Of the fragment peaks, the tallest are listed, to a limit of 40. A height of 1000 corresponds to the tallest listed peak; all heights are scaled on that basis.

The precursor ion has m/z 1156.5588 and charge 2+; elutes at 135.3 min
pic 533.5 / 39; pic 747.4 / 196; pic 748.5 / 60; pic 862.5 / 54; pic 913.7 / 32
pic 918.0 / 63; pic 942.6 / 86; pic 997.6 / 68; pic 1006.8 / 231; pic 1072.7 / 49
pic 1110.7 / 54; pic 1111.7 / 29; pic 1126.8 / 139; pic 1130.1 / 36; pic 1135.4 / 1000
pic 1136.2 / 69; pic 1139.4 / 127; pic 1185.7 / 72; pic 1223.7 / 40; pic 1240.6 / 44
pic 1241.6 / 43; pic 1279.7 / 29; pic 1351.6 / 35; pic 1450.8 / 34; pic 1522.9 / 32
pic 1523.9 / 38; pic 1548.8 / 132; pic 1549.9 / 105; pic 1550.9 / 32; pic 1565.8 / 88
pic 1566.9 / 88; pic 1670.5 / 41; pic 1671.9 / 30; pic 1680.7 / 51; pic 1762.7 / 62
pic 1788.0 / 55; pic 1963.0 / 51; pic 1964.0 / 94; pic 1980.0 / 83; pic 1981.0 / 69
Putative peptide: (carb)-AADEGYASYRLPIDTIAEWK (tentative)
Assigned peaks: 1006.8 -> y17^2, 747.4 -> y6, 1548.8 -> b14-NH3, 1549.9 -> b14-NH3+i, 1566.9 -> b14+i, 1565.8 -> b14, 1980.0 -> b18, 1185.7 -> y10, 1981.0 -> b18+i, 997.6 -> y17-H2O^2, 748.5 -> y6+i, 862.5 -> y7, 1963.0 -> b18-NH3, 1072.7 -> y9, 1240.6 -> b11, 1241.6 -> b11+i, 1223.7 -> b11-NH3, 533.5 -> y4, 1450.8 -> b13, 913.7 -> y15^2

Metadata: Origin (species): Bacillus subtilis subsp. subtilis str. 168. Conditions of this sample: strain: 168 trp+; material: cells; extract: Lys-C digest; method: LTQ Orbitrap Elite, CID. Ions fragmented via CID. The fragment scans are low resolution (about ±0.5 m/z).